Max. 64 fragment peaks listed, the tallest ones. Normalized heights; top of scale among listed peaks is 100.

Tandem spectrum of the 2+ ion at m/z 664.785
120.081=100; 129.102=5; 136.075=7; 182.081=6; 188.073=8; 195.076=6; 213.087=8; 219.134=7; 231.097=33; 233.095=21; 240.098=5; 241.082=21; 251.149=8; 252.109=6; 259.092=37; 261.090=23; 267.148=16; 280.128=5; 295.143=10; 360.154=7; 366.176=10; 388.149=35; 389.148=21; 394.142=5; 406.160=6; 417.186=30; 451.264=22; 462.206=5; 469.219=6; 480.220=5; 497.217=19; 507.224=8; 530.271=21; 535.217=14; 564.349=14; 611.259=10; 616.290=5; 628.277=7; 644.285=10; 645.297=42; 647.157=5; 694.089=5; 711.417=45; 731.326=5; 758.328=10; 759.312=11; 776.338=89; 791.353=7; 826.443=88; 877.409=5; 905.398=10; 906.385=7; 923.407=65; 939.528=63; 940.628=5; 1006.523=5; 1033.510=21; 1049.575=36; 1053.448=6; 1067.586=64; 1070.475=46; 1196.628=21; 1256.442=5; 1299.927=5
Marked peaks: 120.081 imm(F), 231.097 a2, 241.082 b2-H2O, 251.149 int LH, 252.109 int HN, 259.092 b2, 267.148 int FF-CO, 280.128 y2, 295.143 int FF, 366.176 int DLH, 388.149 b3-H2O, 394.142 int FMD, 406.160 b3, 417.186 y3, 462.206 y7++, 480.220 int DLHN, 497.217 int MDLH, 507.224 int FMDL, 530.271 y4, 535.217 b4-H2O, 628.277 y5-NH3, 645.297 y5, 758.328 y6-H2O, 759.312 y6-NH3, 776.338 y6, 905.398 y7-H2O, 906.385 y7-NH3, 923.407 y7, 1053.448 y8-NH3, 1070.475 y8
Candidate peptides: {"EEFFMDLHNF": "99%"}
PTMs: none
Monoisotopic mass: 1327.5543 Da
Explained intensity: 55%
Backbone bonds with an ion: 7 of 9
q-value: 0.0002
Organism: Homo sapiens
Order not fixed by the main ion series: N9-F10

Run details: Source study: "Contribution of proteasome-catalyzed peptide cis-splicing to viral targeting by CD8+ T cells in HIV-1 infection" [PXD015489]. The sample was prepared from Homo sapiens. Conditions of this sample: strain: C8166; material: T cell line cells; treatment: HIV-1 IIIB infection; extract: HLA class I-bound peptides (W6/32 immunoprecipitation). The analysis was done without digesting the sample with a protease. Which instrument? Orbitrap Fusion Lumos.